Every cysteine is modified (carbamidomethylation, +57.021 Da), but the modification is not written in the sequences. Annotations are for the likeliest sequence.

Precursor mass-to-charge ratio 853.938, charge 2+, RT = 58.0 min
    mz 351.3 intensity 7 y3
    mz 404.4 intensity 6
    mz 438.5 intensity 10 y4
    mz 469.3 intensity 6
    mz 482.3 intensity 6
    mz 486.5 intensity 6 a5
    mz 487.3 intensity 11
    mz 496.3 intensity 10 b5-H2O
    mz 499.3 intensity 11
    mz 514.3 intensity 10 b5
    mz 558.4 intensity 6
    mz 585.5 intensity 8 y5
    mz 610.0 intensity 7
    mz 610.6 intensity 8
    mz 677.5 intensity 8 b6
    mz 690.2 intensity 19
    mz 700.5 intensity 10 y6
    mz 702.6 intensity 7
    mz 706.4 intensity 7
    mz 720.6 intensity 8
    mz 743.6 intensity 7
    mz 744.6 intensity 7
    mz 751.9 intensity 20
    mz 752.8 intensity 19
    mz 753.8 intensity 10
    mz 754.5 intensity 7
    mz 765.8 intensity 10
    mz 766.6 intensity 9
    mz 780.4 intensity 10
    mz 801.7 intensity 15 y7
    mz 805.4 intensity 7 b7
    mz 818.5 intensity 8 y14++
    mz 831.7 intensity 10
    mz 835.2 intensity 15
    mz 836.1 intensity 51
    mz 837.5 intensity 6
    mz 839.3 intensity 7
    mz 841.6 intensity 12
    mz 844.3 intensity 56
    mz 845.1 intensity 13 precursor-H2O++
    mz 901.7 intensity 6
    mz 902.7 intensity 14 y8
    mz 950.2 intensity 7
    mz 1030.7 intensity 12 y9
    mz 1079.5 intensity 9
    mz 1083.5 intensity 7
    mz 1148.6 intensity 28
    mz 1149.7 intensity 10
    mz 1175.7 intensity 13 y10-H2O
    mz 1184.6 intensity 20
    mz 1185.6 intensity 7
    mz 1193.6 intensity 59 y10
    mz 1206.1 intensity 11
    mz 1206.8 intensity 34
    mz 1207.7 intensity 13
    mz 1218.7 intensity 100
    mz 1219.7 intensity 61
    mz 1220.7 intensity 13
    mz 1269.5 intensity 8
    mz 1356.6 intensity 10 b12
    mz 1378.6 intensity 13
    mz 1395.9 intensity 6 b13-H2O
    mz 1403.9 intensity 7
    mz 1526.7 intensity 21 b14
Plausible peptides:
  AIDTIYQTTDFSGIR[+6.0201]	high, 99%
PTMs: a heavy SILAC label on R15; Formula: C69[13C]6H117N19O26; Explained intensity: 26%; Backbone bonds with an ion: 10 of 14; Protein's organism: Mus musculus; Residues the ladder does not order: I2-I5, G13-I14

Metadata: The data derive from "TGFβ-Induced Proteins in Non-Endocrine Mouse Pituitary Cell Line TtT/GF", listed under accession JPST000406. The sample originates from Mus musculus. Recorded for this sample: strain: TtT/GF; material: cultured cells; silac mix: vehicle (light) and TGFβ (heavy); fraction: fraction 2. The enzyme used for digestion was trypsin. For these measurements the instrument was LTQ Orbitrap. Fragment tolerance: 0.5 m/z.